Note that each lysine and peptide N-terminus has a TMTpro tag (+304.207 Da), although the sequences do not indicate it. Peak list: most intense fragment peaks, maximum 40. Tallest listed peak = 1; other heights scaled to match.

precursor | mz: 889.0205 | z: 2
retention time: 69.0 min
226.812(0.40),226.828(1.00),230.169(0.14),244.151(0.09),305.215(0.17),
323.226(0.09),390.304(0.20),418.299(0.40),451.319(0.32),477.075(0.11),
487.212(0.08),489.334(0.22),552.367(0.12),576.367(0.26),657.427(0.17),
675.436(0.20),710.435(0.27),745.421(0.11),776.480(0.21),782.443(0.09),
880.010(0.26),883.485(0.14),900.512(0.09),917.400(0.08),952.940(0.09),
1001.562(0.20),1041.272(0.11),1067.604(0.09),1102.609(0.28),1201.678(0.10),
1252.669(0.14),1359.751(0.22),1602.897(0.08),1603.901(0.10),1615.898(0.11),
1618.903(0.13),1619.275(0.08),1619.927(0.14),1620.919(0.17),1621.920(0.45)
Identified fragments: cleaved tag 305.22, a1 390.30, b1 418.30, y1 451.32, b2 489.33, y2 552.37, b3 576.37, b4-18 657.43, b4 675.44, y4 710.44, b5 776.48, precursor-18^2 880.01, y5-17 883.49, y5 900.51, y6 1001.56, b7 1067.60, y7 1102.61, y8 1201.68, y10 1359.75
Candidate peptides:
1. IASVTTW[Trp->Kynurenin]GTTK, 90%
Chemical formula: C67[13C]14H135N15[15N]4O24

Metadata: Enzyme: trypsin. Note that the instrument was Orbitrap Fusion Lumos.